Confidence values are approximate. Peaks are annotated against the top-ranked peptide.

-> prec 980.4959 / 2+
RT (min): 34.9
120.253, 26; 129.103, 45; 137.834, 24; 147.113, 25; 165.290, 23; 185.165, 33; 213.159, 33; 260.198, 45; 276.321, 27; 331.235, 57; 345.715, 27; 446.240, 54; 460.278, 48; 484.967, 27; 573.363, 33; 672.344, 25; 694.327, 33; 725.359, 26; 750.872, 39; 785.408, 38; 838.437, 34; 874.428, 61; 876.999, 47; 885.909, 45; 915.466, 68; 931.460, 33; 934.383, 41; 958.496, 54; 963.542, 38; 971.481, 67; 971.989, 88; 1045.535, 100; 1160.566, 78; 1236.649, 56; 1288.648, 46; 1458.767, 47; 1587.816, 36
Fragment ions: y(1)-H2O+ 129.103 | y(1)+ 147.113 | a(2)+ 185.165 | b(2)+ 213.159 | y(2)+ 260.198 | y(3)+ 331.235 | y(4)+ 460.278 | y(5)+ 573.363 | b(6)+ 672.344 | b(12)++ 694.327 | b(13)++ 750.872 | y(14)-H2O++ 785.408 | y(15)++ 874.428 | b(8)+ 915.466 | y(8)+ 958.496 | precursor-H2O++ 971.481 | precursor-NH3++ 971.989 | y(9)+ 1045.535 | y(10)+ 1160.566 | y(11)+ 1288.648 | y(13)+ 1458.767 | y(14)+ 1587.816
Top hit: VLC(+57.02)Q(+0.98)GLKDSPC(+57.02)QLEALK
Match confidence: confident
Competing matches: none close
Modifications: carbamidomethylation on C3, deamidation on Q4 and carbamidomethylation on C11; Formula: C83H142N22O28S2; Bond coverage: 12 of 16; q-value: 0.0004; From protein: Ribonuclease inhibitor (RNH1, P13489); Protein's organism: Homo sapiens; Measured neutral mass: 1958.977 Da; Order not shown by the fragments: V1-L2, G5-L6, P10-Q12

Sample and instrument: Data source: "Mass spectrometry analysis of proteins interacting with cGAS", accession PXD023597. The sample analysed here came from Homo sapiens. Recorded for this sample: strain: HEK293A; material: cell lysate immunoprecipitate; extract: S-protein agarose pull-down, SDS-PAGE gel slices, trypsin digest. Digestion was done with trypsin. Note that the data were acquired on LTQ Orbitrap Elite with HCD fragmentation.